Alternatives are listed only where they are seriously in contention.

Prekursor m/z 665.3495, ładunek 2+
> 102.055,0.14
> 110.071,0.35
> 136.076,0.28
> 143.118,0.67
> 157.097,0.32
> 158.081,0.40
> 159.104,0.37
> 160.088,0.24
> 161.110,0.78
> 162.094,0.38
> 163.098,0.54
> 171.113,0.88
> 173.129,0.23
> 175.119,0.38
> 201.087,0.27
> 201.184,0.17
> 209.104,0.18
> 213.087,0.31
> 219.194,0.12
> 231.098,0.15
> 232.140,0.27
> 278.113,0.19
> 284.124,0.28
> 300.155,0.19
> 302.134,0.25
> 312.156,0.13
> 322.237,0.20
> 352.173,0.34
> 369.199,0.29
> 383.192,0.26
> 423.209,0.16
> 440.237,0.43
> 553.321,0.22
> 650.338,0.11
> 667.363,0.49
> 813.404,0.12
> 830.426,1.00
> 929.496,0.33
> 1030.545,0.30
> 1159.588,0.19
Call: VAETVYNIAHGR 99%
PTMs: none
Precursor mass error: +0.6 ppm
Share of listed intensity explained: 70%
Cleavages seen: 10 of 11
Precursor neutral mass: 1328.684 Da
Stretches of unproven order: V1-A2
Marked peaks:
- immonium E, 102.055
- immonium H, 110.071
- immonium Y, 136.076
- a2, 143.118
- b2, 171.113
- y1, 175.119
- int. AE, 201.087
- int. AH, 209.104
- int. ET-H2O, 213.087
- int. ET, 231.098
- y2, 232.140
- int. YN, 278.113
- int. AET-H2O, 284.124
- b3, 300.155
- int. AET, 302.134
- y3-NH3, 352.173
- y3, 369.199
- b4-H2O, 383.192
- y4-NH3, 423.209
- y4, 440.237
- y5, 553.321
- y6-NH3, 650.338
- y6, 667.363
- y7-NH3, 813.404
- y7, 830.426
- y8, 929.496
- y9, 1030.545
- y10, 1159.588

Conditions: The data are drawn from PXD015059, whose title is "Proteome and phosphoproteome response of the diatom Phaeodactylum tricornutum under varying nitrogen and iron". The sample under study is from Phaeodactylum tricornutum. The sample: material: cells. The protein sample was treated with trypsin for digestion. Instrument: LTQ Orbitrap Velos.